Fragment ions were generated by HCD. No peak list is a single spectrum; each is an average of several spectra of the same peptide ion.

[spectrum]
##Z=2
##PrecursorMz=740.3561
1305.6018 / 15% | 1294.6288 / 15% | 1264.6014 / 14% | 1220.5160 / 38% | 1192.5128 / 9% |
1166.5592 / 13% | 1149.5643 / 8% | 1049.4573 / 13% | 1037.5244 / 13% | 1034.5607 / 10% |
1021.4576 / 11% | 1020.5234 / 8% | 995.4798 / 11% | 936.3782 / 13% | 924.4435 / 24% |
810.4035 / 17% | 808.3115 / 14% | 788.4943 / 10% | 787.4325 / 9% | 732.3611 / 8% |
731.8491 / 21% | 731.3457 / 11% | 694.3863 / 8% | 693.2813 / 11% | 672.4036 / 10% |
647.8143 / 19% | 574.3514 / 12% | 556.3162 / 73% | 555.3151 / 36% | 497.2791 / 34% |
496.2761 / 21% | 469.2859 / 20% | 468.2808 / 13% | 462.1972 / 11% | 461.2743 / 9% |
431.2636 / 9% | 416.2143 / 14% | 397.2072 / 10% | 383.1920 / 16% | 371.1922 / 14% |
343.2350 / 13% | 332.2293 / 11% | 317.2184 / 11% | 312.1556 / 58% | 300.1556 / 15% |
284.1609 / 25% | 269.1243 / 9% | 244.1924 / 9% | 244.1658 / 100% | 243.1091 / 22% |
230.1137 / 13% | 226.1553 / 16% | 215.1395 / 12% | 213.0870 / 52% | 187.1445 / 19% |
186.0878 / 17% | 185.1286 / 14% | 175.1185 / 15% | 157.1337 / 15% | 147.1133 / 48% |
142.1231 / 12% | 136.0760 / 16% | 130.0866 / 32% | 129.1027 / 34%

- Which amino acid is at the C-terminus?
  Lysine (K)

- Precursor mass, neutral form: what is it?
  Using (m/z − 1.00728) × 2, the mass is 1478.698 Da.

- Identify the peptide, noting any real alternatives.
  {"ANGAEIDDGAINGIK, carrying a sodium ion in place of a proton (+21.982 Da) at an undetermined site": "99%"}

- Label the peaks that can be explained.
  m/z 147.11: y1
m/z 1220.52: b13
m/z 129.10: y1-H2O
m/z 130.09: y1-NH3
m/z 924.44: y9
m/z 243.11: b3
m/z 731.85: parent-NH3++
m/z 647.81: y13++
m/z 186.09: b2
m/z 1294.63: y13
m/z 808.31: b8
m/z 371.19: internal GAEI
m/z 936.38: b10
m/z 1037.52: y10
m/z 1166.56: y11
m/z 1049.46: b11
m/z 317.22: y3
m/z 693.28: b7
m/z 1021.46: a11
m/z 731.35: parent-H2O++
m/z 672.40: y7
m/z 1192.51: a13
m/z 431.26: y4
m/z 787.43: y8
m/z 732.36: parent-NH3++ isotope

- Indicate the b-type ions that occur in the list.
  b2, b3, b7, b8, b10, b11 and b13.

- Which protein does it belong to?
  PTS system mannose-specific EIID component (manZ, P69805), residues 94 to 108.

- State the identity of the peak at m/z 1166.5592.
  The ion y11 accounts for m/z 1166.5592: the last 11 residues (EIDDGAINGIK), charge 1+.